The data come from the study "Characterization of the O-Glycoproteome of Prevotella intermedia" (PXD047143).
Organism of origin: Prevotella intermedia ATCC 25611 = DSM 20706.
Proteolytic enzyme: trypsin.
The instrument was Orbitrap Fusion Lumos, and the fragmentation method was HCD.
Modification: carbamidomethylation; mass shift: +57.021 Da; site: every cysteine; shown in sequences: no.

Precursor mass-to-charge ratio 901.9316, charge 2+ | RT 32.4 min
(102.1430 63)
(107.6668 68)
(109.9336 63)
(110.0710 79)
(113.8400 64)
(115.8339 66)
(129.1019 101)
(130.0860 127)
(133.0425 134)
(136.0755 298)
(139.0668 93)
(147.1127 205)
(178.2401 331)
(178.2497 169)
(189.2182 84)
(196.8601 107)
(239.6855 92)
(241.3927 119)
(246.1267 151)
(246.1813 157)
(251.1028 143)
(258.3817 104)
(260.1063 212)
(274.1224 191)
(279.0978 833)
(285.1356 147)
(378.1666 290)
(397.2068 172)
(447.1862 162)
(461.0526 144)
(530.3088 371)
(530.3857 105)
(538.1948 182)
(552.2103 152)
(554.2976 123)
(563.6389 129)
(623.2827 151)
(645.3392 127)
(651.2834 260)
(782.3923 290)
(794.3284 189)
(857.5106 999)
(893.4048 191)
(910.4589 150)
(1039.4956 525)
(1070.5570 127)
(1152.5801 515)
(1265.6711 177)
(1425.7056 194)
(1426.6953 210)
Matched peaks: 147.1127 is y1, 246.1813 is y2, 530.3088 is y4, 645.3392 is y5, 782.3923 is y6, 910.4589 is y7, 1039.4956 is y8, 1152.5801 is y9, 1265.6711 is y10, 1425.7056 is y11, 279.0978 is b2, 378.1666 is b3, 538.1948 is b4, 651.2834 is b5, 893.4048 is b7, 129.1019 is y1-H2O, 130.0860 is y1-NH3, 251.1028 is a2, 623.2827 is a5, 246.1267 is internal-CL-CO, 260.1063 is internal-VC, 274.1224 is internal-CL, 285.1356 is internal-HF, 110.0710 is imm(H), 133.0425 is imm(C(cam)), 136.0755 is imm(Y)
Potential peptides: {"YDVCLIEQHDHFVK": "secure"}
Calculated mass: 1801.8458 Da | Intensity explained: 61%